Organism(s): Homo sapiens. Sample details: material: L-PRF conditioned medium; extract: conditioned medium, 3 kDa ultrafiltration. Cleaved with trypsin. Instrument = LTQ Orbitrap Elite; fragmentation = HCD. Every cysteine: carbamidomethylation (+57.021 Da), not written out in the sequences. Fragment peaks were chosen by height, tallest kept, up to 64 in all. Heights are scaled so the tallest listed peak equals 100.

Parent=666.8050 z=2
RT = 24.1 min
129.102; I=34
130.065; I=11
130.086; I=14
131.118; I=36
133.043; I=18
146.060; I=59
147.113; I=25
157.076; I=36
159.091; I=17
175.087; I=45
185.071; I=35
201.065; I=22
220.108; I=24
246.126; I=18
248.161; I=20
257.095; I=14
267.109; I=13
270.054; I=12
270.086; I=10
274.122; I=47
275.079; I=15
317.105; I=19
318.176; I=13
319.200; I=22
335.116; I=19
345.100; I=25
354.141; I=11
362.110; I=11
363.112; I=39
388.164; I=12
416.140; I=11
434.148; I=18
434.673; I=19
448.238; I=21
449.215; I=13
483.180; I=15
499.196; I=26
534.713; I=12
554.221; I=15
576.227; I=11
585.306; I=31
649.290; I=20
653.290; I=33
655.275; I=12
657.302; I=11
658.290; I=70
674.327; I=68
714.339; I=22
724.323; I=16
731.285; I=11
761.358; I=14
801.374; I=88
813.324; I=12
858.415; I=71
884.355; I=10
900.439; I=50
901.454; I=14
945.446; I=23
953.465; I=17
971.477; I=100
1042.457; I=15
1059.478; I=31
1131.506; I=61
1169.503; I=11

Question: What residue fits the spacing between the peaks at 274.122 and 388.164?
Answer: Delta = 114.042; match: asparagine (N) (residue mass 114.043).

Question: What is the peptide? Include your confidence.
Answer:
1) LCNSPSPQMNGK (prob. 0.99)

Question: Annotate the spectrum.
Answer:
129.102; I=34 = y1-H2O
130.065; I=11 = ?
130.086; I=14 = y1-NH3
131.118; I=36 = ?
133.043; I=18 = C(cam) immonium
146.060; I=59 = ?
147.113; I=25 = y1
157.076; I=36 = ?
159.091; I=17 = ?
175.087; I=45 = ?
185.071; I=35 = ?
201.065; I=22 = ?
220.108; I=24 = ?
246.126; I=18 = a2
248.161; I=20 = ?
257.095; I=14 = ?
267.109; I=13 = ?
270.054; I=12 = ?
270.086; I=10 = ?
274.122; I=47 = b2
275.079; I=15 = ?
317.105; I=19 = ?
318.176; I=13 = y3
319.200; I=22 = ?
335.116; I=19 = ?
345.100; I=25 = ?
354.141; I=11 = ?
362.110; I=11 = internal CNS
363.112; I=39 = ?
388.164; I=12 = b3
416.140; I=11 = ?
434.148; I=18 = ?
434.673; I=19 = ?
448.238; I=21 = ?
449.215; I=13 = y4
483.180; I=15 = ?
499.196; I=26 = ?
534.713; I=12 = ?
554.221; I=15 = ?
576.227; I=11 = ?
585.306; I=31 = ?
649.290; I=20 = ?
653.290; I=33 = ?
655.275; I=12 = ?
657.302; I=11 = y6-NH3
658.290; I=70 = p-NH3^2+
674.327; I=68 = y6
714.339; I=22 = ?
724.323; I=16 = ?
731.285; I=11 = ?
761.358; I=14 = y7
801.374; I=88 = ?
813.324; I=12 = ?
858.415; I=71 = y8
884.355; I=10 = ?
900.439; I=50 = ?
901.454; I=14 = ?
945.446; I=23 = y9
953.465; I=17 = ?
971.477; I=100 = ?
1042.457; I=15 = y10-NH3
1059.478; I=31 = y10
1131.506; I=61 = ?
1169.503; I=11 = ?

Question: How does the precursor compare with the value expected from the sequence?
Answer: Since the calculated m/z is 666.8054, the error works out to -0.6 ppm.

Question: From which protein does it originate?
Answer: Thrombospondin-1 (THBS1, P07996), residues 461 to 472.

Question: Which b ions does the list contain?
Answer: b2 and b3.

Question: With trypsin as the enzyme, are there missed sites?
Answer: None were missed.